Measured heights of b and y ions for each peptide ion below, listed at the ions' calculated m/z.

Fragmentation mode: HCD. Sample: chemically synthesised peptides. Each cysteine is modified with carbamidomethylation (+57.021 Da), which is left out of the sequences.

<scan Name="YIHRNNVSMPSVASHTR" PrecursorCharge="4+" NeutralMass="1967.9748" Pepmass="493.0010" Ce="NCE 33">
<ions>
<pt moz="571.295" relInt="999" label="y5"/>
<pt moz="427.728" relInt="799" label="y8^2"/>
<pt moz="500.258" relInt="674" label="y4"/>
<pt moz="492.754" relInt="551" label="b8^2"/>
<pt moz="493.248" relInt="474" label="y9^2"/>
<pt moz="854.448" relInt="458" label="y8"/>
<pt moz="399.704" relInt="296" label="b6^2"/>
<pt moz="558.274" relInt="280" label="b9^2"/>
<pt moz="757.395" relInt="273" label="y7"/>
<pt moz="670.363" relInt="244" label="y6"/>
<pt moz="413.226" relInt="240" label="y3"/>
<pt moz="449.238" relInt="215" label="b7^2"/>
<pt moz="286.151" relInt="200" label="y5^2"/>
<pt moz="650.317" relInt="164" label="b11^2"/>
<pt moz="250.632" relInt="159" label="y4^2"/>
<pt moz="276.167" relInt="147" label="y2"/>
<pt moz="207.116" relInt="129" label="y3^2"/>
<pt moz="1115.542" relInt="110" label="b9"/>
<pt moz="175.119" relInt="107" label="y1"/>
<pt moz="564.950" relInt="105" label="y15^3"/>
<pt moz="277.155" relInt="96" label="b2"/>
<pt moz="798.401" relInt="89" label="b6"/>
<pt moz="565.279" relInt="87" label="b15^3"/>
<pt moz="335.685" relInt="75" label="y6^2"/>
<pt moz="414.214" relInt="71" label="b3"/>
<pt moz="606.801" relInt="55" label="b10^2"/>
<pt moz="984.501" relInt="52" label="b8"/>
<pt moz="985.488" relInt="48" label="y9"/>
<pt moz="379.201" relInt="46" label="y7^2"/>
<pt moz="285.487" relInt="39" label="y8^3"/>
<pt moz="897.469" relInt="36" label="b7"/>
<pt moz="1072.520" relInt="30" label="y10"/>
<pt moz="536.764" relInt="30" label="y10^2"/>
<pt moz="684.358" relInt="20" label="b5"/>
<pt moz="519.263" relInt="19" label="y14^3"/>
<pt moz="570.315" relInt="18" label="b4"/>
<pt moz="433.880" relInt="15" label="b11^3"/>
<pt moz="699.851" relInt="15" label="b12^2"/>
<pt moz="342.682" relInt="14" label="b5^2"/>
<pt moz="735.370" relInt="14" label="b13^2"/>
<pt moz="602.644" relInt="13" label="y16^3"/>
<pt moz="285.661" relInt="13" label="b4^2"/>
<pt moz="328.839" relInt="11" label="b8^3"/>
<pt moz="329.168" relInt="10" label="y9^3"/>
<pt moz="700.341" relInt="8" label="y13^2"/>
<pt moz="519.593" relInt="7" label="b14^3"/>
<pt moz="467.230" relInt="6" label="y13^3"/>
<pt moz="1299.626" relInt="5" label="b11"/>
</ions>
</scan>

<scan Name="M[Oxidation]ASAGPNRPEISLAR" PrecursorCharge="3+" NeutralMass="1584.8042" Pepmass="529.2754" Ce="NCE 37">
<ions>
<pt moz="684.373" relInt="999" label="y13^2"/>
<pt moz="640.857" relInt="703" label="y12^2"/>
<pt moz="605.339" relInt="668" label="y11^2"/>
<pt moz="785.452" relInt="366" label="y7"/>
<pt moz="719.892" relInt="364" label="y14^2"/>
<pt moz="576.828" relInt="322" label="y10^2"/>
<pt moz="219.080" relInt="303" label="b2"/>
<pt moz="175.119" relInt="278" label="y1"/>
<pt moz="559.356" relInt="119" label="y5"/>
<pt moz="446.272" relInt="108" label="y4"/>
<pt moz="528.301" relInt="74" label="y9^2"/>
<pt moz="306.112" relInt="50" label="b3"/>
<pt moz="688.399" relInt="36" label="y6"/>
<pt moz="246.156" relInt="35" label="y2"/>
<pt moz="471.280" relInt="31" label="y8^2"/>
<pt moz="359.240" relInt="24" label="y3"/>
<pt moz="393.229" relInt="11" label="y7^2"/>
</ions>
</scan>

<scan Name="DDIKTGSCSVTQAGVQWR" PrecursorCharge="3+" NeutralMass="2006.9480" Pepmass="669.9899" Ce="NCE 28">
<ions>
<pt moz="645.347" relInt="999" label="y5"/>
<pt moz="716.384" relInt="803" label="y6"/>
<pt moz="945.490" relInt="666" label="y8"/>
<pt moz="844.442" relInt="428" label="y7"/>
<pt moz="489.257" relInt="240" label="y3"/>
<pt moz="582.764" relInt="225" label="b11^2"/>
<pt moz="964.404" relInt="192" label="b9"/>
<pt moz="175.119" relInt="188" label="y1"/>
<pt moz="361.198" relInt="167" label="y2"/>
<pt moz="1063.472" relInt="154" label="b10"/>
<pt moz="682.312" relInt="150" label="b13^2"/>
<pt moz="588.325" relInt="74" label="y4"/>
<pt moz="473.249" relInt="65" label="y8^2"/>
<pt moz="877.372" relInt="62" label="b8"/>
<pt moz="824.386" relInt="48" label="b16^2"/>
<pt moz="646.793" relInt="44" label="b12^2"/>
<pt moz="231.061" relInt="44" label="b2"/>
<pt moz="344.145" relInt="42" label="b3"/>
<pt moz="439.190" relInt="36" label="b8^2"/>
</ions>
</scan>

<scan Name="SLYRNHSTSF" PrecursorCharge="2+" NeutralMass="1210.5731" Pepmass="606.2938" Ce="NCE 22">
<ions>
<pt moz="523.754" relInt="999" label="b9^2"/>
<pt moz="480.238" relInt="653" label="b8^2"/>
<pt moz="771.390" relInt="463" label="b6"/>
<pt moz="253.118" relInt="350" label="y2"/>
<pt moz="429.714" relInt="340" label="b7^2"/>
<pt moz="506.236" relInt="330" label="y8^2"/>
<pt moz="858.422" relInt="251" label="b7"/>
<pt moz="354.166" relInt="158" label="y3"/>
<pt moz="959.469" relInt="155" label="b8"/>
<pt moz="1011.464" relInt="133" label="y8"/>
</ions>
</scan>

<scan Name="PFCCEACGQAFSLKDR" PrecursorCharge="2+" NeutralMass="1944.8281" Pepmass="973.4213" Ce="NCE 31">
<ions>
<pt moz="1252.610" relInt="999" label="y11"/>
<pt moz="1181.573" relInt="948" label="y10"/>
<pt moz="1021.543" relInt="872" label="y9"/>
<pt moz="851.361" relInt="579" label="y14^2"/>
<pt moz="1541.683" relInt="544" label="y13"/>
<pt moz="836.462" relInt="540" label="y7"/>
<pt moz="405.159" relInt="527" label="b3"/>
<pt moz="1381.653" relInt="493" label="y12"/>
<pt moz="175.119" relInt="454" label="y1"/>
<pt moz="618.357" relInt="422" label="y5"/>
<pt moz="1701.714" relInt="416" label="y14"/>
<pt moz="245.128" relInt="413" label="b2"/>
<pt moz="765.425" relInt="379" label="y6"/>
<pt moz="418.241" relInt="344" label="y3"/>
<pt moz="694.232" relInt="278" label="b5"/>
<pt moz="924.895" relInt="261" label="y15^2"/>
<pt moz="765.269" relInt="216" label="b6"/>
<pt moz="290.146" relInt="211" label="y2"/>
<pt moz="531.325" relInt="167" label="y4"/>
<pt moz="565.190" relInt="158" label="b4"/>
<pt moz="771.345" relInt="89" label="y13^2"/>
<pt moz="925.300" relInt="80" label="b7"/>
</ions>
</scan>

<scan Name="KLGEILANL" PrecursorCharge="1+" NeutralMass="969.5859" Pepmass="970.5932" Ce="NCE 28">
<ions>
<pt moz="725.456" relInt="999" label="b7"/>
<pt moz="654.419" relInt="979" label="b6"/>
<pt moz="541.334" relInt="776" label="b5"/>
<pt moz="839.499" relInt="523" label="b8"/>
<pt moz="428.250" relInt="187" label="b4"/>
<pt moz="317.182" relInt="74" label="y3"/>
</ions>
</scan>

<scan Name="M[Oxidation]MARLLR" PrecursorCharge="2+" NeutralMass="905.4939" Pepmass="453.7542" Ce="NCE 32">
<ions>
<pt moz="175.119" relInt="999" label="y1"/>
<pt moz="314.716" relInt="276" label="y5^2"/>
<pt moz="401.287" relInt="189" label="y3"/>
<pt moz="732.390" relInt="135" label="b6"/>
<pt moz="288.203" relInt="89" label="y2"/>
<pt moz="279.083" relInt="82" label="b2"/>
<pt moz="619.305" relInt="53" label="b5"/>
<pt moz="279.198" relInt="26" label="y4^2"/>
<pt moz="628.425" relInt="24" label="y5"/>
<pt moz="506.221" relInt="22" label="b4"/>
<pt moz="310.156" relInt="15" label="b5^2"/>
</ions>
</scan>

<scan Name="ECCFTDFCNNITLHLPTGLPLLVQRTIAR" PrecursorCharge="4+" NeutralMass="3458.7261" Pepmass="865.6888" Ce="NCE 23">
<ions>
<pt moz="955.192" relInt="999" label="y25^3"/>
<pt moz="921.509" relInt="884" label="y24^3"/>
<pt moz="834.144" relInt="679" label="y22^3"/>
<pt moz="767.975" relInt="574" label="y14^2"/>
<pt moz="883.167" relInt="531" label="y23^3"/>
<pt moz="1004.215" relInt="428" label="y26^3"/>
<pt moz="290.081" relInt="315" label="b2"/>
<pt moz="780.801" relInt="306" label="y21^3"/>
<pt moz="1057.558" relInt="298" label="y27^3"/>
<pt moz="667.077" relInt="295" label="y18^3"/>
<pt moz="450.111" relInt="161" label="b3"/>
<pt moz="1000.112" relInt="90" label="y18^2"/>
<pt moz="893.047" relInt="77" label="y16^2"/>
<pt moz="175.119" relInt="62" label="y1"/>
<pt moz="704.772" relInt="56" label="y19^3"/>
<pt moz="597.180" relInt="54" label="b4"/>
<pt moz="698.227" relInt="53" label="b5"/>
<pt moz="595.700" relInt="52" label="y16^3"/>
</ions>
</scan>

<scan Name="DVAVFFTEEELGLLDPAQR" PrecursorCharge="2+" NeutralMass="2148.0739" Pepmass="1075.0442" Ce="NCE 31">
<ions>
<pt moz="471.267" relInt="999" label="y4"/>
<pt moz="286.140" relInt="335" label="b3"/>
<pt moz="869.484" relInt="309" label="y8"/>
<pt moz="586.294" relInt="179" label="y5"/>
<pt moz="385.208" relInt="155" label="b4"/>
<pt moz="215.103" relInt="138" label="b2"/>
<pt moz="699.378" relInt="127" label="y6"/>
<pt moz="1470.743" relInt="119" label="y13"/>
<pt moz="982.568" relInt="119" label="y9"/>
<pt moz="1617.812" relInt="90" label="y14"/>
<pt moz="1240.653" relInt="86" label="y11"/>
<pt moz="1369.696" relInt="77" label="y12"/>
<pt moz="1111.611" relInt="77" label="y10"/>
<pt moz="812.462" relInt="73" label="y7"/>
<pt moz="1764.880" relInt="71" label="y15"/>
<pt moz="532.277" relInt="67" label="b5"/>
<pt moz="175.119" relInt="51" label="y1"/>
<pt moz="679.345" relInt="35" label="b6"/>
<pt moz="1167.520" relInt="26" label="b10"/>
<pt moz="1038.478" relInt="24" label="b9"/>
<pt moz="303.178" relInt="22" label="y2"/>
<pt moz="780.393" relInt="19" label="b7"/>
<pt moz="909.435" relInt="17" label="b8"/>
<pt moz="1337.626" relInt="13" label="b12"/>
<pt moz="374.215" relInt="7" label="y3"/>
</ions>
</scan>

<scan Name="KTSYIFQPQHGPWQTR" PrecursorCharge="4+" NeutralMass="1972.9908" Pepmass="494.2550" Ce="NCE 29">
<ions>
<pt moz="553.778" relInt="999" label="y9^2"/>
<pt moz="593.329" relInt="635" label="b5"/>
<pt moz="744.379" relInt="485" label="y6"/>
<pt moz="441.222" relInt="374" label="y7^2"/>
<pt moz="881.438" relInt="308" label="y7"/>
<pt moz="480.245" relInt="263" label="b4"/>
<pt moz="740.398" relInt="203" label="b6"/>
<pt moz="687.357" relInt="187" label="y5"/>
<pt moz="369.521" relInt="97" label="y9^3"/>
<pt moz="691.342" relInt="84" label="y11^2"/>
<pt moz="462.238" relInt="63" label="b12^3"/>
<pt moz="1106.549" relInt="60" label="y9"/>
<pt moz="404.225" relInt="59" label="y3"/>
<pt moz="276.167" relInt="57" label="y2"/>
<pt moz="175.119" relInt="53" label="y1"/>
<pt moz="590.305" relInt="46" label="y4"/>
<pt moz="1009.496" relInt="45" label="y8"/>
<pt moz="505.252" relInt="44" label="y8^2"/>
<pt moz="230.150" relInt="31" label="b2"/>
<pt moz="617.807" relInt="22" label="y10^2"/>
<pt moz="344.182" relInt="11" label="y5^2"/>
<pt moz="372.693" relInt="10" label="y6^2"/>
<pt moz="692.854" relInt="10" label="b12^2"/>
<pt moz="370.703" relInt="8" label="b6^2"/>
</ions>
</scan>

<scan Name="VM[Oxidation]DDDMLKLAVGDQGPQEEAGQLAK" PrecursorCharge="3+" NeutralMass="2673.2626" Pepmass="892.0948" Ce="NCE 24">
<ions>
<pt moz="535.777" relInt="999" label="y10^2"/>
<pt moz="1127.569" relInt="831" label="y11"/>
<pt moz="1214.587" relInt="686" label="y23^2"/>
<pt moz="845.436" relInt="453" label="y8"/>
<pt moz="1070.548" relInt="430" label="y10"/>
<pt moz="564.288" relInt="404" label="y11^2"/>
<pt moz="1247.601" relInt="398" label="b11"/>
<pt moz="247.111" relInt="345" label="b2"/>
<pt moz="716.394" relInt="333" label="y7"/>
<pt moz="628.318" relInt="320" label="y12^2"/>
<pt moz="1427.676" relInt="283" label="y14"/>
<pt moz="574.770" relInt="271" label="b10^2"/>
<pt moz="714.342" relInt="264" label="y14^2"/>
<pt moz="1148.533" relInt="263" label="b10"/>
<pt moz="516.314" relInt="260" label="y5"/>
<pt moz="587.351" relInt="256" label="y6"/>
<pt moz="836.316" relInt="256" label="b7"/>
<pt moz="774.358" relInt="250" label="b14^2"/>
<pt moz="919.984" relInt="246" label="y18^2"/>
<pt moz="1077.495" relInt="220" label="b9"/>
<pt moz="331.234" relInt="219" label="y3"/>
<pt moz="799.394" relInt="210" label="y16^2"/>
<pt moz="147.113" relInt="205" label="y1"/>
<pt moz="763.876" relInt="166" label="y15^2"/>
<pt moz="362.138" relInt="160" label="b3"/>
<pt moz="1419.649" relInt="153" label="b13"/>
<pt moz="979.945" relInt="153" label="b18^2"/>
<pt moz="710.328" relInt="150" label="b13^2"/>
<pt moz="976.526" relInt="144" label="y19^2"/>
<pt moz="218.150" relInt="126" label="y2"/>
<pt moz="802.868" relInt="120" label="b15^2"/>
<pt moz="624.304" relInt="119" label="b11^2"/>
</ions>
</scan>

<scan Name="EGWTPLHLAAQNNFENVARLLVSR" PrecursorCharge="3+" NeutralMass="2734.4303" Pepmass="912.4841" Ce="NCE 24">
<ions>
<pt moz="1131.627" relInt="999" label="y20^2"/>
<pt moz="901.487" relInt="579" label="y16^2"/>
<pt moz="958.029" relInt="365" label="y17^2"/>
<pt moz="1026.558" relInt="314" label="y18^2"/>
<pt moz="474.198" relInt="221" label="b4"/>
<pt moz="865.968" relInt="164" label="y15^2"/>
<pt moz="373.151" relInt="138" label="b3"/>
<pt moz="934.478" relInt="114" label="b8"/>
<pt moz="821.394" relInt="100" label="b7"/>
<pt moz="514.322" relInt="88" label="y9^2"/>
<pt moz="830.450" relInt="84" label="y14^2"/>
<pt moz="1083.101" relInt="74" label="y19^2"/>
<pt moz="1005.515" relInt="64" label="b9"/>
<pt moz="175.119" relInt="64" label="y1"/>
<pt moz="1182.151" relInt="64" label="y21^2"/>
<pt moz="684.335" relInt="44" label="b6"/>
<pt moz="766.421" relInt="38" label="y13^2"/>
</ions>
</scan>

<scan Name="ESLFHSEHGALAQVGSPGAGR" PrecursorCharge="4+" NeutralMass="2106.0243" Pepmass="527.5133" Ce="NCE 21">
<ions>
<pt moz="704.336" relInt="999" label="b13^2"/>
<pt moz="457.252" relInt="924" label="y5"/>
<pt moz="229.130" relInt="860" label="y5^2"/>
<pt moz="601.305" relInt="415" label="y7"/>
<pt moz="782.381" relInt="274" label="b15^2"/>
<pt moz="640.307" relInt="261" label="b12^2"/>
<pt moz="521.923" relInt="230" label="b15^3"/>
<pt moz="544.273" relInt="216" label="y17^3"/>
<pt moz="544.284" relInt="216" label="y6"/>
<pt moz="469.893" relInt="168" label="b13^3"/>
<pt moz="550.934" relInt="161" label="b16^3"/>
<pt moz="753.870" relInt="156" label="b14^2"/>
<pt moz="360.199" relInt="148" label="y4"/>
<pt moz="825.897" relInt="146" label="b16^2"/>
<pt moz="502.916" relInt="102" label="b14^3"/>
<pt moz="272.646" relInt="102" label="y6^2"/>
<pt moz="700.374" relInt="77" label="y8"/>
<pt moz="583.285" relInt="70" label="b17^3"/>
<pt moz="604.788" relInt="61" label="b11^2"/>
<pt moz="301.156" relInt="32" label="y7^2"/>
<pt moz="350.690" relInt="27" label="y8^2"/>
<pt moz="303.178" relInt="24" label="y3"/>
<pt moz="548.246" relInt="21" label="b10^2"/>
<pt moz="175.119" relInt="11" label="y1"/>
<pt moz="232.140" relInt="11" label="y2"/>
<pt moz="217.082" relInt="11" label="b2"/>
<pt moz="1279.607" relInt="9" label="b12"/>
<pt moz="330.166" relInt="8" label="b3"/>
<pt moz="427.207" relInt="8" label="b12^3"/>
</ions>
</scan>

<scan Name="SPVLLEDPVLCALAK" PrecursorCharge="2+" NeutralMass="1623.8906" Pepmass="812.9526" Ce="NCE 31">
<ions>
<pt moz="284.160" relInt="999" label="b3"/>
<pt moz="1228.661" relInt="883" label="y11"/>
<pt moz="871.507" relInt="847" label="y8"/>
<pt moz="1115.577" relInt="747" label="y10"/>
<pt moz="397.245" relInt="720" label="b4"/>
<pt moz="1341.745" relInt="465" label="y12"/>
<pt moz="986.534" relInt="444" label="y9"/>
<pt moz="510.329" relInt="347" label="b5"/>
<pt moz="185.092" relInt="341" label="b2"/>
<pt moz="562.302" relInt="238" label="y5"/>
<pt moz="754.398" relInt="195" label="b7"/>
<pt moz="639.371" relInt="162" label="b6"/>
<pt moz="147.113" relInt="135" label="y1"/>
<pt moz="675.386" relInt="127" label="y6"/>
<pt moz="218.150" relInt="106" label="y2"/>
<pt moz="1440.813" relInt="92" label="y13"/>
<pt moz="331.234" relInt="82" label="y3"/>
<pt moz="950.519" relInt="69" label="b9"/>
<pt moz="402.271" relInt="54" label="y4"/>
<pt moz="1294.671" relInt="53" label="b12"/>
</ions>
</scan>